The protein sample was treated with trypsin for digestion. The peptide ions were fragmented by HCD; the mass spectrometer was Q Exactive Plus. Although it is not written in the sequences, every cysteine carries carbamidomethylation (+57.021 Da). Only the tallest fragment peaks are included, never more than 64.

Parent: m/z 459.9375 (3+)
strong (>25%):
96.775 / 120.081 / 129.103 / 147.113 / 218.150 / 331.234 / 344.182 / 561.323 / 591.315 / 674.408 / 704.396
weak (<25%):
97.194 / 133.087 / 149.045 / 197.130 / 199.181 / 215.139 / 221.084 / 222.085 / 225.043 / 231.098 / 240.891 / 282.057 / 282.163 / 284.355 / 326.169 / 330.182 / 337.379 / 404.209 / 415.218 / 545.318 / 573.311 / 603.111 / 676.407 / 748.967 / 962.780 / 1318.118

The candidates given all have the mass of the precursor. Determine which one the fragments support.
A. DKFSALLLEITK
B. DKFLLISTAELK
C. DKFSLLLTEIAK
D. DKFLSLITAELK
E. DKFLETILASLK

C - DKFSLLLTEIAK. For the b and y ions, the match counts are 1 for A, 2 for B, 7 for C, 5 for D and 1 for E.

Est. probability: 99%
Fragment ions: 147.113 = y1, 218.150 = y2, 331.234 = y3, 561.323 = y5, 674.408 = y6, 591.315 = b5, 704.396 = b6, 129.103 = y1-H2O, 573.311 = b5-H2O, 676.407 = a6, 197.130 = LT-H2O internal, 215.139 = LT internal, 231.098 = TE internal, 326.169 = LTE-H2O internal, 344.182 = LTE internal, 415.218 = TEIA internal, 120.081 = imm F